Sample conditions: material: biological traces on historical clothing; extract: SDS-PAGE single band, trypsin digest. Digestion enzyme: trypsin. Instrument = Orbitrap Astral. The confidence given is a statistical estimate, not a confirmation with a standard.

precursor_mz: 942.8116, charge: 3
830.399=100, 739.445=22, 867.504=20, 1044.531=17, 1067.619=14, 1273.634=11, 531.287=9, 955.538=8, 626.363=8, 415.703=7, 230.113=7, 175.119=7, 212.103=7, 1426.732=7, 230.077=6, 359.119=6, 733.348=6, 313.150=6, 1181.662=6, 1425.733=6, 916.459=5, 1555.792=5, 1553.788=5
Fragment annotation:
y1 175.119
y4 531.287
y6 733.348
y7 830.399
y7^2 415.703
y9 1044.531
y11 1273.634
b5 626.363
b6 739.445
b7 867.504
b9 1067.619
b10 1181.662
b12 1425.733
b13 1553.788
int QT-H2O 212.103
int ND 230.077
int QT 230.113
int NDE 359.119
b12 M+1 1426.732
Candidates, best first:
1. RLENLLQSINDEQTQTLPSDELNR (almost certain, 99%)
Modified residues: none; Chemical formula: C117H196N36O45; Explained intensity: 92%; Backbone bonds with an ion: 12 of 23; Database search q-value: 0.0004; Observed mass: 2825.413 Da; Residues whose order the peaks leave open: R1-L5, S8-I9, D11-E12, T14-Q15, T16-L17, S19-D20, E21-N23